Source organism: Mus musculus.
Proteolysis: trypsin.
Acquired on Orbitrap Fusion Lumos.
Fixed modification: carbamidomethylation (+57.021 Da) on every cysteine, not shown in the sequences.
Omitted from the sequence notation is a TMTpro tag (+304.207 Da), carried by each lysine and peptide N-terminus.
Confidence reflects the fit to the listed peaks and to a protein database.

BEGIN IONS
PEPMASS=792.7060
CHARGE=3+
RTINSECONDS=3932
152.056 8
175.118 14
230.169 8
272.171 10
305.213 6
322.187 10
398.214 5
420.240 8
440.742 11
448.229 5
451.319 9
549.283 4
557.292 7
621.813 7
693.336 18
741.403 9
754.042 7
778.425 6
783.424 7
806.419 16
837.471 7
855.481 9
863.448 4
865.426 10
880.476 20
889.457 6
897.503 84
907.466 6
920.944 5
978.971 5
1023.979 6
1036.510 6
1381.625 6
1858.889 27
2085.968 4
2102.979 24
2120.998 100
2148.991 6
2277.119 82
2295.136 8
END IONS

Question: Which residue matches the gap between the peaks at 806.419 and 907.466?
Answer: Gap of 101.047 observed, consistent with residue mass 101.048 for threonine (T).

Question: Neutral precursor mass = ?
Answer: 2375.096 Da, i.e. (m/z − 1.00728) × 3.

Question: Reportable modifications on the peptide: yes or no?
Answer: Yes, it is modified: phosphorylation on S16.

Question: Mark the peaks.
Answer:
175.118 → y1
322.187 → y2
420.240 → b1
549.283 → b2
693.336 → b4
806.419 → b5
907.466 → b6
1036.510 → b7
1381.625 → b10
448.229 → y4-H3PO4
897.503 → y8-H3PO4
557.292 → y10-H3PO4++
621.813 → y11-H3PO4++
865.426 → y16-H3PO4++
1858.889 → y17-H3PO4
889.457 → b6-H2O
978.971 → b16-H3PO4++
778.425 → a5
305.213 → intact tag

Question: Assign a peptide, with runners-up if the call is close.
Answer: DESGLTEESEPPVRGS(+79.97)FR
Confidence: 99%
Competing matches: -

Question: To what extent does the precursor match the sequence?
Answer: By calculation the m/z is 792.7062, which means an error of -0.2 ppm.

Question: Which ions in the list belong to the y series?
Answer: y1 and y2.

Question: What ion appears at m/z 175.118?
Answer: The m/z 175.118 peak is y1, meaning the last residue (R), charge 1+.

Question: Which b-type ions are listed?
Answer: b1, b2, b4, b5, b6, b7 and b10.